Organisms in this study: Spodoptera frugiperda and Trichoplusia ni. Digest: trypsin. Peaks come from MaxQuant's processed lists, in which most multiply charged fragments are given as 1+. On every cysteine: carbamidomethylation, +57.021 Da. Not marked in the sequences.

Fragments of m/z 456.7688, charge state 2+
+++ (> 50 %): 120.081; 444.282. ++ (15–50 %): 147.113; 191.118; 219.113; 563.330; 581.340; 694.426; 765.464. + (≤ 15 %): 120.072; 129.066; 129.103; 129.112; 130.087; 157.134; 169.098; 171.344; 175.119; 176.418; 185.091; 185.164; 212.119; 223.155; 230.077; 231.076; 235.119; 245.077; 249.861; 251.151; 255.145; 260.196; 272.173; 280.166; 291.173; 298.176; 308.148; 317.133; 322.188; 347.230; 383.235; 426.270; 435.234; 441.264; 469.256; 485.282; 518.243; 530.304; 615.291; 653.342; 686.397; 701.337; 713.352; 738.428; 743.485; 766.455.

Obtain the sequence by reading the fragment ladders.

Precursor neutral mass is 911.523 Da (m/z 456.7688, charge state 2+).

y ladder, read from the C-terminal end, beginning with water plus a proton (19.018):
y1 147.113: +128.095 = K
y2 260.196: +113.083 = L/I
y3 347.230: +87.034 = S
y4 444.282: +97.052 = P
y5 581.340: +137.058 = H
y6 694.426: +113.086 = L/I
y7 765.464: +71.038 = A
From the last y ion to the intact peptide (MH+): 147.07 = F

Series: b; read from: N-terminus; start: a proton (1.007):
b2 219.113: +218.106 = a mass that would fit A + F
b4 469.256: +250.143 = a mass that would fit H + L/I
b6 653.342: +184.086 = a mass that would fit P + S
Interval from the last b ion to the full peptide (MH+ less H2O): 241.18 = a mass that would fit K + L/I

The spectrum matches FALHPSLK, whose calculated mass is 911.523 Da. Caveat: nothing in these steps tells L from I.

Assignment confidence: secure, 99%
Matched peaks: imm F at 120.081, y1-H2O at 129.103, y1-NH3 at 130.087, y1 at 147.113, internal PS at 185.091, a2 at 191.118, b2 at 219.113, internal LH-CO at 223.155, internal HP at 235.119, internal LH at 251.151, y2 at 260.196, internal PSL-H2O at 280.166, y5^2 at 291.173, internal PSL at 298.176, internal ALH at 322.188, y3 at 347.230, y7^2 at 383.235, y4-H2O at 426.270, internal LHPS at 435.234, a4 at 441.264, y4 at 444.282, b4 at 469.256, y5-H2O at 563.330, y5 at 581.340, b6 at 653.342, y6 at 694.426, y7 at 765.464